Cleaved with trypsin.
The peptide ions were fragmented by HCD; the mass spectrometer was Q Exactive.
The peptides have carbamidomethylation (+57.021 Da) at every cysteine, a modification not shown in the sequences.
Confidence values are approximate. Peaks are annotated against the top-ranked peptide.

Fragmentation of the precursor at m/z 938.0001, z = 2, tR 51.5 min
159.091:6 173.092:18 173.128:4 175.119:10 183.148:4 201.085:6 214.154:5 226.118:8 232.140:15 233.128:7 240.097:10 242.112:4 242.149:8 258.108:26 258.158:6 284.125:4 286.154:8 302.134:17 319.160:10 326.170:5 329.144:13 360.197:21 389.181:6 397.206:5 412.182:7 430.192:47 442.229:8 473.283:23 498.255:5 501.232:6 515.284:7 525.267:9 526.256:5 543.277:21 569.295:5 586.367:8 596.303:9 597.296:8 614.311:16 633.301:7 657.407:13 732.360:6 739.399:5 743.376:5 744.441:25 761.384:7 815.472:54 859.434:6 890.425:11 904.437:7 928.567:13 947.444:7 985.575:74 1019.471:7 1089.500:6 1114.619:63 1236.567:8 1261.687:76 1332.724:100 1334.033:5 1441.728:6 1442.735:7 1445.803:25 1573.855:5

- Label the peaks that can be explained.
  b2	173.092
y1	175.119
internal AE	201.085
internal QI-CO	214.154
y2	232.140
internal EQ-H2O	240.097
internal QI	242.149
internal EQ	258.108
b3-H2O	284.125
b3	302.134
internal AEQ	329.144
y3	360.197
b4-H2O	412.182
b4	430.192
internal AEQI	442.229
y4	473.283
a5	515.284
b5-H2O	525.267
b5-NH3	526.256
b5	543.277
y5	586.367
b6-H2O	596.303
b6	614.311
y6	657.407
b7-H2O	743.376
y7	744.441
b7	761.384
y8	815.472
b8	890.425
y9	928.567
b9	947.444
y10	985.575
y11	1114.619
y12	1261.687
y13	1332.724
y14	1445.803
y15	1573.855

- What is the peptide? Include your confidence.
  TAEQIAFEGIASAIIQGR
Conf.: confident